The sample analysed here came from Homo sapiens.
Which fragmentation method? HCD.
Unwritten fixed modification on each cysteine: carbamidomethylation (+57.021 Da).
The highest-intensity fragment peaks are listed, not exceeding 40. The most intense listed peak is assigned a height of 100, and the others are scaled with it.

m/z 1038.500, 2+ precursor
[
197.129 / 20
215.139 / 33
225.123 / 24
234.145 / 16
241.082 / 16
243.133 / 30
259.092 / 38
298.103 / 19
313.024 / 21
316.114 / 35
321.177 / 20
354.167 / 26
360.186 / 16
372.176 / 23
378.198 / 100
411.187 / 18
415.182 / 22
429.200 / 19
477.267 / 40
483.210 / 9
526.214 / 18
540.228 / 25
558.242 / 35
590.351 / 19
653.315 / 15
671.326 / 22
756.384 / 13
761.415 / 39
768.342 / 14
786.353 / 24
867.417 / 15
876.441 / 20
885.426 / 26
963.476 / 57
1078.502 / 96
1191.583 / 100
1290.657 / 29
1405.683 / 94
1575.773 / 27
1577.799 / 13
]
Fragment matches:
- y2, 234.145
- y3, 321.177
- y4, 378.198
- y5, 477.267
- y6, 590.351
- y8, 761.415
- y9, 876.441
- y10, 963.476
- y11, 1078.502
- y12, 1191.583
- y13, 1290.657
- y14, 1405.683
- y16, 1575.773
- b2, 243.133
- b3, 372.176
- b5, 558.242
- b6, 671.326
- b7, 786.353
- b8, 885.426
- y4-H2O, 360.186
- b2-H2O, 225.123
- b3-H2O, 354.167
- b4-H2O, 483.210
- b5-H2O, 540.228
- b6-H2O, 653.315
- b7-H2O, 768.342
- b8-H2O, 867.417
- a2, 215.139
- int(EE-H2O), 241.082
- int(EE), 259.092
- int(EEG-H2O), 298.103
- int(EEG), 316.114
- int(EGID), 415.182
- int(LEEG), 429.200
Interpretation: ELEEGIDVLDSDGNLVGSSK 0.99
PTMs: none
Molecular formula: C86H142N22O37
Calculated mass: 2074.9906 Da
Intensity explained: 92%
Source protein: Sideroflexin-5 (SFXN5, Q8TD22)
Organism: Homo sapiens
Measured neutral mass: 2074.985 Da
Order not shown by the fragments: E1-L2, G13-N14, S19-K20